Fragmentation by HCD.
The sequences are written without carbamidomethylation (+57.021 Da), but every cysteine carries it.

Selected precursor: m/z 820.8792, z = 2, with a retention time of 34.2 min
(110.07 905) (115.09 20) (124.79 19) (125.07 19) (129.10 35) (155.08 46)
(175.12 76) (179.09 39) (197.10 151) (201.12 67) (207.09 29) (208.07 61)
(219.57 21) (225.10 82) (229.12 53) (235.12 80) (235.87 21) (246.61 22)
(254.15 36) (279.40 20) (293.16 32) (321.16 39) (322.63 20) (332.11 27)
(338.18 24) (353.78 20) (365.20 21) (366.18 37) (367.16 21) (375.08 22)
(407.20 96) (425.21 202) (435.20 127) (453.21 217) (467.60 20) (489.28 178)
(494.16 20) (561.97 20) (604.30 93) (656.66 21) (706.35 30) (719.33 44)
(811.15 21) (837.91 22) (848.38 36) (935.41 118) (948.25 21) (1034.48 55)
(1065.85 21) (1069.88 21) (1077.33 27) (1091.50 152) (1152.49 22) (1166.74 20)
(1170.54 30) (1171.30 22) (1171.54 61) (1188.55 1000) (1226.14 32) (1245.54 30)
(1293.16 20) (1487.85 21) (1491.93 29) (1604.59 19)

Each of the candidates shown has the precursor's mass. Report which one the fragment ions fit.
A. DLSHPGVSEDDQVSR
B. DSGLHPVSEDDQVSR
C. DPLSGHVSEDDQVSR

DLSHPGVSEDDQVSR (A).

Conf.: secure, 99%
Ion assignments:
H immonium 110.07
int PG 155.08
y1+ 175.12
int SH-CO 197.10
a2+ 201.12
int SH-H2O 207.09
int SH 225.10
b2+ 229.12
int HP 235.12
int PGV 254.15
int SED 332.11
int LSH 338.18
a4+ 425.21
b4-H2O+ 435.20
b4+ 453.21
y4+ 489.28
y5+ 604.30
b7+ 706.35
y6+ 719.33
y7+ 848.38
y8+ 935.41
y9+ 1034.48
y10+ 1091.50
b11+ 1152.49
y11-H2O+ 1170.54
y11+ 1188.55